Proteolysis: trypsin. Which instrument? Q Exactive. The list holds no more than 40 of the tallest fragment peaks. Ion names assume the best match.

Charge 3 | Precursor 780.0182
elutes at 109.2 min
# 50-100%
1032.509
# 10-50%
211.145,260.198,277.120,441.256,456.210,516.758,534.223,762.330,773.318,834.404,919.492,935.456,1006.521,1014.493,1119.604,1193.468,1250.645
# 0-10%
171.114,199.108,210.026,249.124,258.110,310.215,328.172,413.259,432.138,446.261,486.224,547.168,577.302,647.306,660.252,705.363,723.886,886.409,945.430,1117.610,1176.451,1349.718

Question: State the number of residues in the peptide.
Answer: Peptide length = 21 residues.

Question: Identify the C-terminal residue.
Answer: Lysine, K.

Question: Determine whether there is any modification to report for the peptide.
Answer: No, nothing to report.

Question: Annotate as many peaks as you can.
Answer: 171.114: internal PT-CO; 199.108: internal PT; 249.124: a(2); 258.110: internal EQ; 260.198: y(2); 277.120: b(2); 432.138: internal DSND; 446.261: y(4); 456.210: internal PTEQ; 516.758: y(9)²⁺; 534.223: b(5); 577.302: y(5); 647.306: b(6); 705.363: y(6); 762.330: b(7); 834.404: y(7); 935.456: y(8); 1014.493: y(9)-H2O; 1032.509: y(9); 1193.468: b(11)

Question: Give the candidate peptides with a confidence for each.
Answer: {"FEAGELDSNDDIPTEQMADLK": 0.99}
Another precursor seems to contribute: LPVMISGTITDLSGR/2 at m/z 780.43, with 211.145: b(2); 310.215: b(3); 441.256: b(4); 919.492: y(9); 1006.521: y(10); 1119.604: y(11); 1250.645: y(12); 1349.718: y(13)